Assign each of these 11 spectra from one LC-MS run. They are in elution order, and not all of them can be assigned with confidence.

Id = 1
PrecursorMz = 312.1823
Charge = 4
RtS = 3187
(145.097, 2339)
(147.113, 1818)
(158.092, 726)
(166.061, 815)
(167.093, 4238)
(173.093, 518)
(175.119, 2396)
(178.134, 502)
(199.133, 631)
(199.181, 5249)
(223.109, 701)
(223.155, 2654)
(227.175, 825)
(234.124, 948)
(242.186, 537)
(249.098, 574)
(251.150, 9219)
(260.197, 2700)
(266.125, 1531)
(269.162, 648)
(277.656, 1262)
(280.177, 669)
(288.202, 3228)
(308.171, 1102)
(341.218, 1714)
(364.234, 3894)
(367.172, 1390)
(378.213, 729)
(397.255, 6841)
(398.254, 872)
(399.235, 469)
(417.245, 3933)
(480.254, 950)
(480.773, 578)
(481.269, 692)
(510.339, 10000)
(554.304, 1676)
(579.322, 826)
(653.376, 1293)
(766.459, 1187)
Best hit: ITAH(cam)LVHELR, moderate or (cam)-ITAHLVHELR, very weak
Same sequence; the site is what is uncertain.
From protein: 3-ketoacyl-CoA thiolase, mitochondrial (Acaa2, P13437); Protein positions: 361-370; Organism: Rattus norvegicus
Fragment assignments (first sequence): y1 at 175.119 | y2 at 288.202 | y3 at 417.245 | y4 at 554.304 | y4 2+ at 277.656 | y5 at 653.376 | y6 at 766.459 | y7 2+ at 480.773 | y9 3+ at 378.213 | b4 at 480.254 | y1-NH3 at 158.092 | y3-H2O at 399.235 | int. TAH(cam) at 367.172

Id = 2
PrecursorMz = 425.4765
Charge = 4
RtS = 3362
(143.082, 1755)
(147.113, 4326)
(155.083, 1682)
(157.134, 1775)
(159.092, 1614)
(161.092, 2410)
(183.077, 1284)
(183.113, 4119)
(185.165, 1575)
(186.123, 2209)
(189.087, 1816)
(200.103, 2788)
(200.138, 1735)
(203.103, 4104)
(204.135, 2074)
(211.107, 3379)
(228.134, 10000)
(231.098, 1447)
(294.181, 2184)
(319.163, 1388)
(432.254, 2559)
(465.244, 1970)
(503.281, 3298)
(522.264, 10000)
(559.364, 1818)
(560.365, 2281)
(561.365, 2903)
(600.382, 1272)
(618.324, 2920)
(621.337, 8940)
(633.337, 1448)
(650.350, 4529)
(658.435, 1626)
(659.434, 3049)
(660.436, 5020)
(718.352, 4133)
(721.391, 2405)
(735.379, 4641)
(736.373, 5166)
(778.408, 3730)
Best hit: AQTAHIVLEDGTK(cam)MK, very weak or AQTAHIVLEDGTKMK(cam), very weak
Same sequence; the site is what is uncertain.
Fragment assignments (first sequence): y1 at 147.113 | y5 at 621.337 | y6 at 736.373 | b2 at 200.103 | b7 at 721.391 | y6-H2O at 718.352 | b2-NH3 at 183.077

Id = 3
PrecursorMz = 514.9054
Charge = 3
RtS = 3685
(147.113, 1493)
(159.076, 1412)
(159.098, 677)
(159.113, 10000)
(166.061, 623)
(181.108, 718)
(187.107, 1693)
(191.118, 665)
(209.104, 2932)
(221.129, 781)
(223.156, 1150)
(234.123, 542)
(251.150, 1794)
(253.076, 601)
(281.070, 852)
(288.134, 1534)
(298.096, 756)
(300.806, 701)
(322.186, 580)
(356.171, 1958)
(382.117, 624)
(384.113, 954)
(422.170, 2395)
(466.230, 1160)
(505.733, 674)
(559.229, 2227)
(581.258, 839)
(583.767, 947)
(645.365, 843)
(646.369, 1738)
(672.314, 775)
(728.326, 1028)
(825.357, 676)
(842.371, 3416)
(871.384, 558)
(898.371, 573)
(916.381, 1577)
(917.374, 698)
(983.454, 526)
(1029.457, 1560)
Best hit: GTFAHLS(fo)ELHC(cam)DK, strong
Elemental formula: C66H99N19O22S
Fragment assignments: y1 at 147.113 | y3 at 422.170 | y4 at 559.229 | y5 at 672.314 | y7 at 916.381 | y8 at 1029.457 | y9 2+ at 583.767 | b2 at 159.076 | y7-H2O at 898.371 | b3-H2O at 288.134 | int. AHL at 322.186 | int. FAH at 356.171

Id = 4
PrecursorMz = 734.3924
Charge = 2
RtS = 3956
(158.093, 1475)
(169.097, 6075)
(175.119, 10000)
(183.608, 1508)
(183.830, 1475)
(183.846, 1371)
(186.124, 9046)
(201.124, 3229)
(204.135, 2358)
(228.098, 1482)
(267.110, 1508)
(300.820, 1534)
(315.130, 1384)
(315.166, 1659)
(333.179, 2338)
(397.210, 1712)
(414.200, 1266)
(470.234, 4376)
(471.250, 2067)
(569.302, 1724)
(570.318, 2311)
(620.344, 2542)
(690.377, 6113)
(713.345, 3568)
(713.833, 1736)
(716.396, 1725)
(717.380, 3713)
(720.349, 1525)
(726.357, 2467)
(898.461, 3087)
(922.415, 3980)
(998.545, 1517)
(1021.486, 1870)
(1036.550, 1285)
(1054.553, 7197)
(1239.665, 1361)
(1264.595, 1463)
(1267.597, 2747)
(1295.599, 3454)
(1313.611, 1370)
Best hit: DIK(cam)GVSEIVHEGK, moderate
Fragment assignments: y2 at 204.135 | y3 at 333.179 | y4 at 470.234 | y5 at 569.302 | y8 at 898.461 | y10 at 1054.553 | y11 at 1239.665 | y11 2+ at 620.344 | b4 at 471.250 | b5 at 570.318 | b9 at 998.545 | y2-H2O at 186.124 | y3-H2O at 315.166 | y10-H2O at 1036.550 | b3-NH3 at 397.210 | a2 at 201.124

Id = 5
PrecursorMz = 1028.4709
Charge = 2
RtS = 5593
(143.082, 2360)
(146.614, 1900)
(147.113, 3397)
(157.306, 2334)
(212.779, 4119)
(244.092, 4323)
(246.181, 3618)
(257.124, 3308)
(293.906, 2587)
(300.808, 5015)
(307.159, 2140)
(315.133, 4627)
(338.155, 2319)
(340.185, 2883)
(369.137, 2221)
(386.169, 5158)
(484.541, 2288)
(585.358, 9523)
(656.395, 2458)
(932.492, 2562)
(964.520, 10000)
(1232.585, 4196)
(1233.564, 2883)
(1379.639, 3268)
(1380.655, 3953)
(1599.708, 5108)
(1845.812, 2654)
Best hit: AANEAGYFNE(cam)EM(ox)APIEVK, moderate or AANEAGYFNEE(cam)M(ox)APIEVK, very weak
Same sequence; the site is what is uncertain.
Fragment assignments (first sequence): y1 at 147.113 | y2 at 246.181 | y5 at 585.358 | y6 at 656.395 | y8 at 932.492 | y10 at 1232.585 | y11 at 1379.639 | y13 at 1599.708 | b2 at 143.082 | b3 at 257.124 | b4 at 386.169 | b4-NH3 at 369.137 | int. NE at 244.092 | int. PIE at 340.185

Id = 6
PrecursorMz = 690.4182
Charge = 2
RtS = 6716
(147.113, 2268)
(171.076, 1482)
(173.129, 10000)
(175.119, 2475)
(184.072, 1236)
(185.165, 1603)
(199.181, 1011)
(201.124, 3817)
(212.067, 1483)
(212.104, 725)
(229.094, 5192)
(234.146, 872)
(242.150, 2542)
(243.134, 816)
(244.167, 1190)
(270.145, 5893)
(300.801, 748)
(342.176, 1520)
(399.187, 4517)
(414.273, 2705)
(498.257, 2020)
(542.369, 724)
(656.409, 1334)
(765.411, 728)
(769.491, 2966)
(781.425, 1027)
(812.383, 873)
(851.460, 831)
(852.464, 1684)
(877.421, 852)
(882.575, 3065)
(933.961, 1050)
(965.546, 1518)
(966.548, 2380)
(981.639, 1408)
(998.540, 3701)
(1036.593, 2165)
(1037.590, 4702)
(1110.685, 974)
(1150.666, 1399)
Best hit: (fo)-QLEVILNKPGLK, strong
Elemental formula: C63H110N16O18; From protein: Aldo-keto reductase family 1 member D1 (Akr1d1, P31210); Protein positions: 174-185; Organism: Rattus norvegicus
Fragment assignments: y1 at 147.113 | y4 at 414.273 | y5 at 542.369 | y6 at 656.409 | y7 at 769.491 | y8 at 882.575 | y9 at 981.639 | y10 at 1110.685 | b2 at 270.145 | b3 at 399.187 | b4 at 498.257 | b8 at 966.548 | a2 at 242.150

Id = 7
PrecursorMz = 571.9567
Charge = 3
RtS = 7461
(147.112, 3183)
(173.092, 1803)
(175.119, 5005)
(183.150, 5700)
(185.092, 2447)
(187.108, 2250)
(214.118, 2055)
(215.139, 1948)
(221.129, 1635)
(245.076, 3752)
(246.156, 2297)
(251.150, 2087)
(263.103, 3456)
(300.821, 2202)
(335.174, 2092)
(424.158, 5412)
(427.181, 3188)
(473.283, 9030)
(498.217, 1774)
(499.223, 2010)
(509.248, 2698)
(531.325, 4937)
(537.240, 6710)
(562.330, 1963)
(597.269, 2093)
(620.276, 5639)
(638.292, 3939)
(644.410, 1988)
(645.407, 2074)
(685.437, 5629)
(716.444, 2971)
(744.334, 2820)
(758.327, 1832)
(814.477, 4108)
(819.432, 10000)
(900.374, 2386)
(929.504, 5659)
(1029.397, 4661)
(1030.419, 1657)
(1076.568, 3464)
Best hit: HN(deam)GNITFDEIVNIAR, strong or HNGN(deam)ITFDEIVNIAR, very weak
Same sequence; the site is what is uncertain.
Elemental formula: C74H116N22O25
Fragment assignments (first sequence): y1 at 175.119 | y2 at 246.156 | y4 at 473.283 | y6 at 685.437 | y7 at 814.477 | y8 at 929.504 | y9 at 1076.568 | b4 at 424.158 | b5 at 537.240 | b6 at 638.292 | b8 at 900.374 | b6-H2O at 620.276 | a5 at 509.248 | int. VN at 214.118 | int. IT at 215.139 | int. DE at 245.076 | int. FD at 263.103

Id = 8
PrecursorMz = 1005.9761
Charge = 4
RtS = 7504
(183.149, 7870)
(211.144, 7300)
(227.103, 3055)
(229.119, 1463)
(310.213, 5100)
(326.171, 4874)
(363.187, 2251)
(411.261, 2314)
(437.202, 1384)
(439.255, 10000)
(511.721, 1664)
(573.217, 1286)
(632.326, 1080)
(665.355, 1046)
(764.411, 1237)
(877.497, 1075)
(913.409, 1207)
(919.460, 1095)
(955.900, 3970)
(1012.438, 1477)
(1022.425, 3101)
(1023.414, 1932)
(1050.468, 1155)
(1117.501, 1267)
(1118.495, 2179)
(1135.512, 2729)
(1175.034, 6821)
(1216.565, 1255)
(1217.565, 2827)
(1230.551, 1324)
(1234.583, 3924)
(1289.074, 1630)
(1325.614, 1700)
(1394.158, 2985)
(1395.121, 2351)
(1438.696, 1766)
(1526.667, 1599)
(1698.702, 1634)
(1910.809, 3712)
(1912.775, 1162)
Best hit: YASIC(cam)QQNGLVPIVEPEVLPDGDHD(-h2o)LEHC(cam)QYVSEK, very weak or YASIC(cam)QQNGLVPIVEPEVLPDGD(-h2o)HDLEHC(cam)QYVSEK, very weak or YASIC(cam)QQNGLVPIVEPEVLPDGDHDLE(-h2o)HC(cam)QYVSEK, very weak
Same sequence; the site is what is uncertain.
Fragment assignments (first sequence): y3 at 363.187 | y7 at 913.409 | y8 at 1050.468 | y12 at 1526.667 | y14 at 1698.702 | y16 at 1910.809 | y16 2+ at 955.900 | y17 2+ at 1012.438 | y20 2+ at 1175.034 | y22 2+ at 1289.074 | y24 2+ at 1394.158 | b9 at 1022.425 | b10 at 1135.512 | b11 at 1234.583 | y21-H2O 2+ at 1230.551 | b10-H2O at 1117.501 | b10-NH3 at 1118.495 | b11-H2O at 1216.565 | b11-NH3 at 1217.565 | int. PI-CO at 183.149 | int. PI at 211.144 | int. EP at 227.103 | int. VE at 229.119 | int. LVP at 310.213 | int. VEP at 326.171 | int. PIVE at 439.255

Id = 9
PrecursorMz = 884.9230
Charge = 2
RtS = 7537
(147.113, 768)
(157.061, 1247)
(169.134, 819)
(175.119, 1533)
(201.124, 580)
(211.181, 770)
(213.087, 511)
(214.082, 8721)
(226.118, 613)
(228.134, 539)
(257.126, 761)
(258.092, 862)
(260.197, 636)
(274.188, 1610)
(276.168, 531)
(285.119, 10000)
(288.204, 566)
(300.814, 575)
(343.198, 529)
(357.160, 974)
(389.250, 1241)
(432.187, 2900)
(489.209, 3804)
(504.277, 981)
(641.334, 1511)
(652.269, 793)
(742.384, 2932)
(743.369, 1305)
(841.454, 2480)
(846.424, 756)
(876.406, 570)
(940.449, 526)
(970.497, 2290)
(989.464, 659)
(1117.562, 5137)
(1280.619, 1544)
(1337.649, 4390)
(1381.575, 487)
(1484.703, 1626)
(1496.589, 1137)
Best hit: (fo)-GAGAFGYFEVTHDITR, strong
Elemental formula: C80H113N21O25
Fragment assignments: y1 at 175.119 | y2 at 276.168 | y3 at 389.250 | y4 at 504.277 | y5 at 641.334 | y6 at 742.384 | y7 at 841.454 | y8 at 970.497 | y9 at 1117.562 | y10 at 1280.619 | y11 at 1337.649 | y12 at 1484.703 | b2 at 157.061 | b3 at 214.082 | b4 at 285.119 | b5 at 432.187 | b6 at 489.209 | b7 at 652.269 | a4 at 257.126 | prec-NH3 2+ at 876.406 | int. VT at 201.124

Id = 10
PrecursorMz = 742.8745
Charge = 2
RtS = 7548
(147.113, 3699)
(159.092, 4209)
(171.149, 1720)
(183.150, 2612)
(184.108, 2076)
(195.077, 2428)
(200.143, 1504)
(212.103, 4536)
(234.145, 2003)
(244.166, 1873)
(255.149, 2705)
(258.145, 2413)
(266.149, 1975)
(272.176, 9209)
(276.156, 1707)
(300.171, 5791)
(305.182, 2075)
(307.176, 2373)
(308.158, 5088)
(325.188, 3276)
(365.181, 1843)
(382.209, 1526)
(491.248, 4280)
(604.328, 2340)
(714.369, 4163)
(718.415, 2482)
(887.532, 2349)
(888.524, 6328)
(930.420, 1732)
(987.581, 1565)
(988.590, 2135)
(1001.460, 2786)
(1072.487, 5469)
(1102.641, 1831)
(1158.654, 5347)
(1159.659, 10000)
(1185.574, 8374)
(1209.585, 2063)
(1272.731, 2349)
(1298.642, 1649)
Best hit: WLLAAAGVEFEEK, carrying a sodium ion in place of a proton (+21.982 Da) at an undetermined site, strong
Fragment assignments: y1 at 147.113 | y2 at 276.156 | y8 at 930.420 | y9 at 1001.460 | y10 at 1072.487 | y11 at 1185.574 | y12 at 1298.642 | b2 at 300.171 | b11 at 1209.585 | y2-H2O at 258.145 | a2 at 272.176 | immonium W at 159.092

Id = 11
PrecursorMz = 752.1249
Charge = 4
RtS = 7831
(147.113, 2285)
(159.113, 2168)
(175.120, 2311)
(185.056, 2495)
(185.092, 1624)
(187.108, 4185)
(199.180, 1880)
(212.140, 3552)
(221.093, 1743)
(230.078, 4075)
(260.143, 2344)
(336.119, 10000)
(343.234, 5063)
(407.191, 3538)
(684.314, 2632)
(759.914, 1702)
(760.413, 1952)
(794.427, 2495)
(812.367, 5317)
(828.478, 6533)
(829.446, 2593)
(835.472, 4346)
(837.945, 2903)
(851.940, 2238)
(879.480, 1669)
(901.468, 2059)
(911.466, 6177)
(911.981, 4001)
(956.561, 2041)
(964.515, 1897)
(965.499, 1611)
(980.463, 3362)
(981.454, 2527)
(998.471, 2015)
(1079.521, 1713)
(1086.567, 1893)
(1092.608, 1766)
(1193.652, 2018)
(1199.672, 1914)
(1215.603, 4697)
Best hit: no peptide assigned

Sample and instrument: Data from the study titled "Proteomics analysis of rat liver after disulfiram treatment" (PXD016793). The origin of the sample is Rattus norvegicus. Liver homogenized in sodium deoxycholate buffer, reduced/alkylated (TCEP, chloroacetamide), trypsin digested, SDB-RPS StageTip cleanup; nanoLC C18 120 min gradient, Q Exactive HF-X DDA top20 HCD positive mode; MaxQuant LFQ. Protease for the digest: trypsin. Ions fragmented via HCD.